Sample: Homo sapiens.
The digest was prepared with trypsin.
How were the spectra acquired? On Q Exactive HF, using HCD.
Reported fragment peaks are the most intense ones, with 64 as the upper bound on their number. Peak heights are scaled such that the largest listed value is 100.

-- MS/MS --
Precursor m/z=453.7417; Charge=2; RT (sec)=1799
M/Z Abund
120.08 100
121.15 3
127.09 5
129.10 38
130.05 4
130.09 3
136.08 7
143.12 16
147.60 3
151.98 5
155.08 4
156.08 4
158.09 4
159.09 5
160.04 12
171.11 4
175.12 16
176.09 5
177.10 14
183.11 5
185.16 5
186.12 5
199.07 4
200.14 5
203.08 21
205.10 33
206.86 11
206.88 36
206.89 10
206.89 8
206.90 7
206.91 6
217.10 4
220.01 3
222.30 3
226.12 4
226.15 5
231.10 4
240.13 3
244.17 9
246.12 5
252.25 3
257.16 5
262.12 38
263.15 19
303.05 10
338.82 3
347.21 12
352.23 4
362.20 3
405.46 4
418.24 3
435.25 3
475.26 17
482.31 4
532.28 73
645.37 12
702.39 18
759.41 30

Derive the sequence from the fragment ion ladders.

The uncharged mass of the precursor at m/z 453.7417 (2+) is 905.469 Da.

y series, C-terminal residue first, counted from water plus a proton (19.018):
y1 175.12: +156.10 = R
y? 418.24: +243.12 = a gap consistent with D + K, or G + W, or R + S
y? 475.26: +57.02 = G
y? 532.28: +57.02 = G
y? 645.37: +113.09 = L/I
y? 702.39: +57.02 = G
y? 759.41: +57.02 = G
Remainder from the last y ion to MH+: 147.07 = F

Take a proton (1.007) as the start and read the b series from the N-terminus:
b2 205.10: +204.09 = a gap consistent with F + G
b3 262.12: +57.02 = G

Together the steps give FGGLGG(243.12 Da)R, with each open stretch written as its mass. I and L are not distinguished.

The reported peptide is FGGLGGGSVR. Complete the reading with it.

Gap 243.12 -> GSV (243.122)
The peptide's calculated mass is 905.472 Da.

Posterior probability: 90%
Peak annotations:
120.08,imm. F
143.12,int. GL-CO
158.09,y1-NH3
171.11,int. GL
175.12,y1
177.10,a2
205.10,b2
257.16,y2-NH3
262.12,b3
418.24,y4
475.26,y5
532.28,y6
645.37,y7
702.39,y8
759.41,y9